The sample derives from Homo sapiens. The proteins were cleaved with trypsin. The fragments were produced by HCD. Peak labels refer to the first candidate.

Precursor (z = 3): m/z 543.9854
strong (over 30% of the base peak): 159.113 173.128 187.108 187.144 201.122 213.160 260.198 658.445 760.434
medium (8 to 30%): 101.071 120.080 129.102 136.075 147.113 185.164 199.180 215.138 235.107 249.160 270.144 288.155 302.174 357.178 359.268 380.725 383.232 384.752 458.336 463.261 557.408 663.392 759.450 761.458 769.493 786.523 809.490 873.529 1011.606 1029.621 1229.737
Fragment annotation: y1 (147.113) | y2 (260.198) | y3 (359.268) | y4 (458.336) | y5 (557.408) | y6 (658.445) | y7 (786.523) | y12 (1229.737) | b2 (187.108) | b3 (288.155) | y1-H2O (129.102) | y7-NH3 (769.493) | y7-H2O²⁺ (384.752) | y10-H2O (1011.606) | y13-NH3²⁺ (663.392) | b3-H2O (270.144) | b4-H2O (383.232) | a2 (159.113) | internal VT-CO (173.128) | internal VI-CO (185.164) | internal TL-CO (187.144) | internal VT (201.122) | internal VI (213.160) | internal TL (215.138) | internal TLS (302.174) | internal LDGA (357.178) | Imm-Q (101.071)
Proposed peptide: SVTLSLDGAQTVVVIK (confidence 99%)
Modifications: none; Formula: C72H128N18O24; Monoisotopic mass: 1628.9349 Da; Precursor mass error: -0.3 ppm; Matched intensity: 75%; Protein: Mucin-5AC (MUC5AC, P98088)